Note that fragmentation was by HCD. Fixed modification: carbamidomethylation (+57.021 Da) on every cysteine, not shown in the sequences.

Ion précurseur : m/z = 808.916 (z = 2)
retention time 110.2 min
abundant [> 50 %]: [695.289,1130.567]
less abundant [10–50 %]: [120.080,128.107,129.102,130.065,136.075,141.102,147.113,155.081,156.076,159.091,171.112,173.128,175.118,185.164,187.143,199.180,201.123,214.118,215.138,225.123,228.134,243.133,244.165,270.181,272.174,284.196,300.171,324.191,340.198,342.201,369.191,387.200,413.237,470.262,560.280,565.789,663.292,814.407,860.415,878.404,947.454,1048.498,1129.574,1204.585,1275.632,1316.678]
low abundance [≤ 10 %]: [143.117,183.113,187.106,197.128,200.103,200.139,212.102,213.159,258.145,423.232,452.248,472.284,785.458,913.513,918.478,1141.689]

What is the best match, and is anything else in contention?
(+42.01)-ISVAGVTSSNVGYLAH (confident)

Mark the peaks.
225.123 b2-H2O; 324.191 b3-H2O; 1048.498 y10; 243.133 b2; 215.138 a2; 1129.574 y11-H2O; 470.262 b5; 128.107 a1; 136.075 imm(Y); 1204.585 y12; 1275.632 y13; 560.280 y5; 413.237 b4; 156.076 y1; 947.454 y9; 214.118 internal-NV; 201.123 internal-VT; 342.201 b3; 860.415 y8; 173.128 internal-VT-CO; 171.112 internal-VA; 340.198 y3; 228.134 internal-VAG; 258.145 internal-SVA; 143.117 internal-VA-CO; 183.113 internal-VT-H2O; 187.106 internal-SV; 452.248 b5-H2O

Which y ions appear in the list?
y1, y3, y5, y8, y9, y10, y12 and y13.

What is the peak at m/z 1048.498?
Identity of m/z 1048.498: y10 - the last 10 residues (TSSNVGYLAH), charge 1+.

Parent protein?
Aspartate aminotransferase, mitochondrial (GOT2, P00505), residues 408 to 423.

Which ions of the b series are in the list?
b2, b3, b4 and b5.